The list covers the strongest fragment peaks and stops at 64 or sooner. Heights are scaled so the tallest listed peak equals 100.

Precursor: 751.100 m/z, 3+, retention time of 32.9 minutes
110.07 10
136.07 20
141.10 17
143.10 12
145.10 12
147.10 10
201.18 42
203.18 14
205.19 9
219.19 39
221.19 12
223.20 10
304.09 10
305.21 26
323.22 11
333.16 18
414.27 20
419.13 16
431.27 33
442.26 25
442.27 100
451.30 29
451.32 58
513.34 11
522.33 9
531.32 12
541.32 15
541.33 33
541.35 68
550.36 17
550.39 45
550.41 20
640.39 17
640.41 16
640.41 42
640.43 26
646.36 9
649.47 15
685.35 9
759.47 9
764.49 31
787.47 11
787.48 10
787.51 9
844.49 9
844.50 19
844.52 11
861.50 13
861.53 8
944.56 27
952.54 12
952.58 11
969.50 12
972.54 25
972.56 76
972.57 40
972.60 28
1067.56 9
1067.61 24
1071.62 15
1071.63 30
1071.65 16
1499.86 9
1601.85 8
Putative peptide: [+304.2054]-HVVFGQVVEGMDVVK[+304.2054]
Confidence in the match: low
Alternative assignments: [+304.2054]-HVVFGQVIDGMDVVK[+304.2054] [very low]
Neutral mass: 2250.278 Da
Ion assignments (first sequence): 442.27 b1, 972.56 b6, 541.35 b2, 451.32 y1, 550.39 y2, 640.41 b3, 764.49 y4, 1071.63 b7, 305.21 whole tag, 414.27 a1, 844.50 b5, 333.16 int FGQ, 952.54 y6, 513.34 a2, 787.48 b4

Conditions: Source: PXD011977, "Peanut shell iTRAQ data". Organism of origin: Arachis hypogaea. Recorded for this sample: run type: fraction series; material: shell; extract: high-pH reversed-phase peptide fraction; itraq channels: mixed treatment conditions. The peptides result from digestion with trypsin. Mass spectrometer: TripleTOF 5600.